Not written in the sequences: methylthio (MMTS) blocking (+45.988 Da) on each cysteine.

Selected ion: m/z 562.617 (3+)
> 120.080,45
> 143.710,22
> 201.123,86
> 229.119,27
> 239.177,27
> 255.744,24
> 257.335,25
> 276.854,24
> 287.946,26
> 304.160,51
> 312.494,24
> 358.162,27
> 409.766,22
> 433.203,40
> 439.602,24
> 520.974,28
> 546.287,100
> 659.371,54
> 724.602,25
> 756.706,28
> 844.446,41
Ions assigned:
y2 +ER	304.160
y3 +E	433.203
y4 +L	546.287
y5 +L	659.371
y7 +NA	844.446
b2 +DL	229.119
b3 +E	358.162
a2	201.123
Top candidate: DLENQLENALLEER
Probability: 99%
Mods: none
Elemental formula: C70H116N20O28
Theoretical neutral mass: 1684.8268 Da
Intensity explained: 55%
Protein match: Protein TIC 100 (AXG93_4273s1270, A0A176VGH9)
Location: 633-646
Residues whose order the peaks leave open: D1-L2, N4-E7, N8-A9, E13-R14

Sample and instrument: Biological source: Marchantia polymorpha. The enzyme used for digestion was trypsin. Tandem mass spectra were obtained on Orbitrap Exploris 480 by means of HCD fragmentation.